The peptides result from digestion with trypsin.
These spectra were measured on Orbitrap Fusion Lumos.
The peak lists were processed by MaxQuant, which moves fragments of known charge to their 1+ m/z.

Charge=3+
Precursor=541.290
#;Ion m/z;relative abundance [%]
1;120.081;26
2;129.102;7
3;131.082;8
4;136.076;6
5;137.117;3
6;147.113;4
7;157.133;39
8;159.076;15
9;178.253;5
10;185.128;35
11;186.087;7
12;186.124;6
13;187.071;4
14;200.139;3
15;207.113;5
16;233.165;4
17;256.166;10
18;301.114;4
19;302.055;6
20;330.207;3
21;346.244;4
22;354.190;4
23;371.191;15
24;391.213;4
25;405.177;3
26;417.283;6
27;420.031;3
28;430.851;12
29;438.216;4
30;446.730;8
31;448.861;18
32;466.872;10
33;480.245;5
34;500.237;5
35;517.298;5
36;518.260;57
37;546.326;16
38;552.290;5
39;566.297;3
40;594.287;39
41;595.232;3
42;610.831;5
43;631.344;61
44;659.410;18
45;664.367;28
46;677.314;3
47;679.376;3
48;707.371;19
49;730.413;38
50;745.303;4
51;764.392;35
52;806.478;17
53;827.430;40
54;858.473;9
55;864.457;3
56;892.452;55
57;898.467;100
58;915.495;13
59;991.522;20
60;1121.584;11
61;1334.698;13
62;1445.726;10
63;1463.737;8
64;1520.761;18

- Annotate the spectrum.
  185.128 is y1, 371.191 is y3, 518.260 is y4, 631.344 is y5, 730.413 is y6, 858.473 is y7, 915.495 is y8, 480.245 is b4, 594.287 is b5, 707.371 is b6, 354.190 is b6 2+, 764.392 is b7, 892.452 is b8, 446.730 is b8 2+, 991.522 is b9, 898.467 is y8-NH3, 438.216 is b8-NH3 2+, 566.297 is a5, 679.376 is a6, 864.457 is a8, 159.076 is int(GE-CO), 186.087 is int(GQ), 187.071 is int(GE), 120.081 is imm F

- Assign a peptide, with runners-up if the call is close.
  R(+10)PSENLGQVLFGER(+10) (prob. 0.99)

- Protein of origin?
  Transmembrane 9 superfamily member 2 (TM9SF2, Q99805), residues 91 to 104.

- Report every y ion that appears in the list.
  y1, y3, y4, y5, y6, y7 and y8.